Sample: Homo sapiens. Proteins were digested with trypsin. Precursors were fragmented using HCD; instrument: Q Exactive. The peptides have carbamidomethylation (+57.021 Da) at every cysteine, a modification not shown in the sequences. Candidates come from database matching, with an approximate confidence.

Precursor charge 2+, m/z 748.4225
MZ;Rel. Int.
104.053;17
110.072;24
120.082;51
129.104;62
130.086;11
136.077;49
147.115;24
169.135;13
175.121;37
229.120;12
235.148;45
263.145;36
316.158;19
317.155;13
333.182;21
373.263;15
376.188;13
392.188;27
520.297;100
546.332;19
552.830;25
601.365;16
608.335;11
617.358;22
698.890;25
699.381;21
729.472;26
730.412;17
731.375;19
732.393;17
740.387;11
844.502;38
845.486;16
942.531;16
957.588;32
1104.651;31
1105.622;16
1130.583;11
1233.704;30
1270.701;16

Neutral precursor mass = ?
Result 1494.830 Da; calc: (m/z − 1.00728) × 2.

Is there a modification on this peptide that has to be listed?
No, there is none to report.

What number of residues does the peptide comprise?
Its length is 12 residues.

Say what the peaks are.
120.082 imm. F, 136.077 imm. Y, 235.148 a(2), 844.502 y(7), 175.121 y(1), 263.145 b(2), 957.588 y(8), 1104.651 y(9), 1233.704 y(10), 392.188 b(3), 729.472 y(6), 698.890 y(11)²⁺, 552.830 y(9)²⁺, 617.358 y(10)²⁺, 373.263 y(3), 229.120 internal-LD

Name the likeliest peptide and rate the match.
VYEFLDKLDVVR (confidence 0.99)

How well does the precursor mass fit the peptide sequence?
Against the calculated m/z of 748.4114, the error is +14.8 ppm.

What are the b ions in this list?
b2 and b3.